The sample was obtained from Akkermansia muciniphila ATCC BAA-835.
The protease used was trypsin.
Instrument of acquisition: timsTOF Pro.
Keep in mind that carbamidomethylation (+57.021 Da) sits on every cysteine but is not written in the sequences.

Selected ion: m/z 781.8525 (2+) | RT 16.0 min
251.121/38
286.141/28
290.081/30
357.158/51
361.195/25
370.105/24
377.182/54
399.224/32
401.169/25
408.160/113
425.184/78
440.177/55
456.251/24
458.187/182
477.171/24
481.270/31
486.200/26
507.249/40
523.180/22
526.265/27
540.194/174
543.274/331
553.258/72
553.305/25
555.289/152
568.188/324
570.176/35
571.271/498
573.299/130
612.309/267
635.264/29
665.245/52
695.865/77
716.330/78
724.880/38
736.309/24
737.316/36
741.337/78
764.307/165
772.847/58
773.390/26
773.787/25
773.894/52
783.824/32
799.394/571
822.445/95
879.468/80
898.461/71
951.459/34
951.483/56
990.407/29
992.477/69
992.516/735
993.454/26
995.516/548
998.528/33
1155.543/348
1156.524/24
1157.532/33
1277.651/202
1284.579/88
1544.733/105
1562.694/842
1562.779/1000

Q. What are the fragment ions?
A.
251.121 → a2
357.158 → internal CPV
377.182 → y3
408.160 → b3
486.200 → internal ECPV
540.194 → a4
555.289 → y5-18
568.188 → b4
573.299 → y5
665.245 → b5
716.330 → y12^2
764.307 → b6
772.847 → precursor-18^2
799.394 → y7
898.461 → y8
990.407 → b8
995.516 → y9
1155.543 → y10
1284.579 → y11
1562.694 → precursor

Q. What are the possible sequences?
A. MFECPVPEPVSDR
Certainty: high

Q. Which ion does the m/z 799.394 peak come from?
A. At m/z 799.394 the ion is y7, which denotes the last 7 residues (PEPVSDR), charge 1+.

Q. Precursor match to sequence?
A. The deviation from the calculated m/z of 781.8525 is 0.0 ppm.

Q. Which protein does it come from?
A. Hydrogenase expression/formation protein HypE (Amuc_1402, B2UKV3), residues 1 to 13.